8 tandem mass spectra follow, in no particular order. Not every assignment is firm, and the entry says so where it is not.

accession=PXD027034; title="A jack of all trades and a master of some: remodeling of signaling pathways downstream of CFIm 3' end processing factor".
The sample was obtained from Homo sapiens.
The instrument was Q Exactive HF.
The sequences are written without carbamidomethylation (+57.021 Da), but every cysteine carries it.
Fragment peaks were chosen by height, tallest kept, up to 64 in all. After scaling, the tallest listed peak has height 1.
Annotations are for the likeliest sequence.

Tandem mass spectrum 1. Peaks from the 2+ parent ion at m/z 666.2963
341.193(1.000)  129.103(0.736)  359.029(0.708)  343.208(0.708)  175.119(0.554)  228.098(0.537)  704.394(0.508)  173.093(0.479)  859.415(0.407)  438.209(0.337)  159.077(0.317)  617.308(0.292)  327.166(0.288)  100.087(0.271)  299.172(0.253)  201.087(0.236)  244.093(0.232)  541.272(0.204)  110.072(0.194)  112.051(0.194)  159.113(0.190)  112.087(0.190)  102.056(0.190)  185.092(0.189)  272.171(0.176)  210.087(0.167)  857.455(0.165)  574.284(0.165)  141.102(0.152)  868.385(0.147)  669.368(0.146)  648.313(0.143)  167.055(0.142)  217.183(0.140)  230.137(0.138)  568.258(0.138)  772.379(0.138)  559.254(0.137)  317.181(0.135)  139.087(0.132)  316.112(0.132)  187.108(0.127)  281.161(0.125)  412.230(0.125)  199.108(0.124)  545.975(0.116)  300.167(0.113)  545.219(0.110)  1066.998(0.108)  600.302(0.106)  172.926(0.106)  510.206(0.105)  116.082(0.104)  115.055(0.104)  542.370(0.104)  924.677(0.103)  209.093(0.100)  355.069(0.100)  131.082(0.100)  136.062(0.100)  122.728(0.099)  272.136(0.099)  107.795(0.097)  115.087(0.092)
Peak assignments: -
Top hit: unknown

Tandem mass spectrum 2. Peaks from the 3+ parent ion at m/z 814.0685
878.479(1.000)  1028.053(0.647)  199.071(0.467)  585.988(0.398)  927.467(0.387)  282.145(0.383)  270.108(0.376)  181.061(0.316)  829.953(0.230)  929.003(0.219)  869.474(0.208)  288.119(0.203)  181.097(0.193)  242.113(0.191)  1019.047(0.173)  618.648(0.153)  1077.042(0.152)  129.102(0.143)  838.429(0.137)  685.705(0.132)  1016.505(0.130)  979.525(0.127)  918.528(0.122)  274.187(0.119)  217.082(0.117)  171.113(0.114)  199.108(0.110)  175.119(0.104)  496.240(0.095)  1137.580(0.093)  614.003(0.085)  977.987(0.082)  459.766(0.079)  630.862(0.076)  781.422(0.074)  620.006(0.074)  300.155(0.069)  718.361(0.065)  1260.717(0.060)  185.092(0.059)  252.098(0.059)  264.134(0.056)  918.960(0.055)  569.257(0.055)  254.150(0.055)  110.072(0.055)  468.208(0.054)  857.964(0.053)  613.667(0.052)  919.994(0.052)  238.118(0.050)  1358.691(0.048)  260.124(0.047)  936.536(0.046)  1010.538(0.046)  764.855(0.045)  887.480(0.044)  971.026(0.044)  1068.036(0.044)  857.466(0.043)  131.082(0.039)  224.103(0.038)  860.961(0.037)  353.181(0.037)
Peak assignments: -
Top hit: not identified

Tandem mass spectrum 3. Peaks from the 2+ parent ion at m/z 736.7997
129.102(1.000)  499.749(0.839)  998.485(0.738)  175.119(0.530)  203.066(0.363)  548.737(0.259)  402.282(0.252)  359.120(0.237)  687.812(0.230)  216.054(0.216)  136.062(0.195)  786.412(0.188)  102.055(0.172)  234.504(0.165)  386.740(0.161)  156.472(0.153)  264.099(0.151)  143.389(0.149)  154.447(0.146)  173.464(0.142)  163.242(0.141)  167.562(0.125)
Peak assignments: -
Top hit: no peptide assigned

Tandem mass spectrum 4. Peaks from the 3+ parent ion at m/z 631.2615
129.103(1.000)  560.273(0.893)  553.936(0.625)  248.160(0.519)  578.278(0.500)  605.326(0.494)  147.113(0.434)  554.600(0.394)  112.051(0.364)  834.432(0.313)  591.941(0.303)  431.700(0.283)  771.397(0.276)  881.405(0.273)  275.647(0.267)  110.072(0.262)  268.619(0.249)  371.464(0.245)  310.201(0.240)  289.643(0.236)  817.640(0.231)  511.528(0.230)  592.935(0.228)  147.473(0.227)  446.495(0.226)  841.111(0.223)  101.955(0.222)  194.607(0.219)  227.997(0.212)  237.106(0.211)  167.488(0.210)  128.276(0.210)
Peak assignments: -
Top hit: none found

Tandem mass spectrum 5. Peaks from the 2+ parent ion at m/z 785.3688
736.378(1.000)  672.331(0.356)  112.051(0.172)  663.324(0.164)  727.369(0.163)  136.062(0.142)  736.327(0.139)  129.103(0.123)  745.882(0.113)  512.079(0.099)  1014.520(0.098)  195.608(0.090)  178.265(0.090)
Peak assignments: -
Top hit: not identified

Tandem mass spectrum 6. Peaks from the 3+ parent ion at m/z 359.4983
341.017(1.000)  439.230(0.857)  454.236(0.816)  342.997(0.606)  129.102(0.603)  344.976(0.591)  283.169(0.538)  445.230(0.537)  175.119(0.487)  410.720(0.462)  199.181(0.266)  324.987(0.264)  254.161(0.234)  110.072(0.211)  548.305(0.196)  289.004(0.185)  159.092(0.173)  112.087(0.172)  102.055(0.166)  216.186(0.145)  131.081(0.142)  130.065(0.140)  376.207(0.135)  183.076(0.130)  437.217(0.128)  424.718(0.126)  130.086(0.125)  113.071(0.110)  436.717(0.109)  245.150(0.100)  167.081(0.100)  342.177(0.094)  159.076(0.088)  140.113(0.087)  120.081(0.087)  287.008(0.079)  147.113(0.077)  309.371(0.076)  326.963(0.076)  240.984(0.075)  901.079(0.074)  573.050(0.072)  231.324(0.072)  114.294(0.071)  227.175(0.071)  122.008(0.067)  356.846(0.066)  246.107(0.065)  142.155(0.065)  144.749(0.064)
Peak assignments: -
Top hit: unassigned

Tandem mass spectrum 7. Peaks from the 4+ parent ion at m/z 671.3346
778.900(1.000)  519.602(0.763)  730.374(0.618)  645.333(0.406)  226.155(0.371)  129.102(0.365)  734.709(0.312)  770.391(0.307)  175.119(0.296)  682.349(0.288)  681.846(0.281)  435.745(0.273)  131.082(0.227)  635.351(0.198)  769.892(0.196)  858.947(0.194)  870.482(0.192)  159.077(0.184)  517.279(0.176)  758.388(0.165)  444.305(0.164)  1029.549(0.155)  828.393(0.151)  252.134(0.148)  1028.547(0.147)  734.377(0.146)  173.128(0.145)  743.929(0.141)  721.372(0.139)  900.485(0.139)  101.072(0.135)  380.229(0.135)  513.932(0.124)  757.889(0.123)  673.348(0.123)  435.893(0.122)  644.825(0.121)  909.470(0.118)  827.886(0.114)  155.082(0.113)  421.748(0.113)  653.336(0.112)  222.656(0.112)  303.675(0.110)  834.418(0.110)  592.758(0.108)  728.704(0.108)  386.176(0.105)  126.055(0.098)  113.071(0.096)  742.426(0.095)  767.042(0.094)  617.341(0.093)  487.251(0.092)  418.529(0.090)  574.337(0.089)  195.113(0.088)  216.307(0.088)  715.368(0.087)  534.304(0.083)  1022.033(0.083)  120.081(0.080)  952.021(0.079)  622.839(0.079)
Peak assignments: -
Top hit: no confident match

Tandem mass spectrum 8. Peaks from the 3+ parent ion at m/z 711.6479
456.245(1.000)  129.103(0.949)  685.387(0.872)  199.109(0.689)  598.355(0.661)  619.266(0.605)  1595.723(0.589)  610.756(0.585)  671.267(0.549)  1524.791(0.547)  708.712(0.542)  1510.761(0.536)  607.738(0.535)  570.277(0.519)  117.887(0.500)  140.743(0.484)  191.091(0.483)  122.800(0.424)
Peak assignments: -
Top hit: no confident match